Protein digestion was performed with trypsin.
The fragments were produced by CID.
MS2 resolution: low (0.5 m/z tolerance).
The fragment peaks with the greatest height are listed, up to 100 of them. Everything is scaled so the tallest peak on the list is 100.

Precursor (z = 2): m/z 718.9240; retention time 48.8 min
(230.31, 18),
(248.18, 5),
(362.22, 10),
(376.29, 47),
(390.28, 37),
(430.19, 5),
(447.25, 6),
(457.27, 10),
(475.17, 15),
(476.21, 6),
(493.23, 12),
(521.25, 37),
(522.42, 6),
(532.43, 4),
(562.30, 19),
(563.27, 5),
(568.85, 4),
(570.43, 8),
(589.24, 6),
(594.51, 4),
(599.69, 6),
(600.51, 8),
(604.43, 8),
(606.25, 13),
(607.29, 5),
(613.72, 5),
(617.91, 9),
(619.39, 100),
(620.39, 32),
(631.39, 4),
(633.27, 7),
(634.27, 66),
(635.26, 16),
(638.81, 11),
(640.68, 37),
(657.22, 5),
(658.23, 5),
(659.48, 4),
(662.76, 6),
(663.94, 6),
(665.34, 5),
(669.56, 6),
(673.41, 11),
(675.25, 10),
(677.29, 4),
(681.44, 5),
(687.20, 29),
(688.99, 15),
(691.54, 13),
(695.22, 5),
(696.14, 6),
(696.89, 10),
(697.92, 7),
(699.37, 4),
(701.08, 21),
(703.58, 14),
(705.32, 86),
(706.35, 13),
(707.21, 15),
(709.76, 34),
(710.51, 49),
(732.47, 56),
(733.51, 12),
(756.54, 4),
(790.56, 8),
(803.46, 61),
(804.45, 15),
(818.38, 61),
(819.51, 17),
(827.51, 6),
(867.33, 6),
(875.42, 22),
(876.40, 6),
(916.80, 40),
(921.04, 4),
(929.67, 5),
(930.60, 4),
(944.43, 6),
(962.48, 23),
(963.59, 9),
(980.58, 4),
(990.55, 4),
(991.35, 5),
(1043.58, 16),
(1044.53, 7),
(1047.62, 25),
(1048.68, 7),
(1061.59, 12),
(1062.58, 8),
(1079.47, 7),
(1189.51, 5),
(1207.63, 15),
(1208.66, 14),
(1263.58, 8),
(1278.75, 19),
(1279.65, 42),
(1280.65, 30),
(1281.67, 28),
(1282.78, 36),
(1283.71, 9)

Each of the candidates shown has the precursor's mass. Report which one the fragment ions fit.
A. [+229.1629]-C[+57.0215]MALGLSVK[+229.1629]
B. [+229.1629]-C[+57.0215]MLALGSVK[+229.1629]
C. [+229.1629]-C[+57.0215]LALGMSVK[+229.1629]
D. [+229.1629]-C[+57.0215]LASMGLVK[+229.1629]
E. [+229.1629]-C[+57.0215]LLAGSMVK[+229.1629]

B, i.e. [+229.1629]-C[+57.0215]MLALGSVK[+229.1629].

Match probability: 99%
Labelled peaks: 376.29 = y1 +K[+229.1629], 475.17 = y2 +V, 562.30 = y3 +S, 619.39 = y4 +G, 732.47 = y5 +L, 803.46 = y6 +A, 1047.62 = y8 +ML, 390.28 = b1 +[+229.1629]-C[+57.0215], 521.25 = b2 +M, 634.27 = b3 +L, 705.32 = b4 +A, 818.38 = b5 +L, 875.42 = b6 +G, 962.48 = b7 +S, 1061.59 = b8 +V, 457.27 = y2-H2O, 944.43 = b7-H2O, 1043.58 = b8-H2O, 362.22 = a1, 493.23 = a2, 606.25 = a3, 709.76 = precursor-H2O 2+, 476.21 = y2 isotope, 522.42 = b2 isotope, 563.27 = y3 isotope, 620.39 = y4 isotope, 635.26 = b3 isotope, 706.35 = b4 isotope, 733.51 = y5 isotope, 804.45 = y6 isotope, 819.51 = b5 isotope, 876.40 = b6 isotope, 963.59 = b7 isotope, 1044.53 = b8-H2O isotope, 1048.68 = y8 isotope, 1062.58 = b8 isotope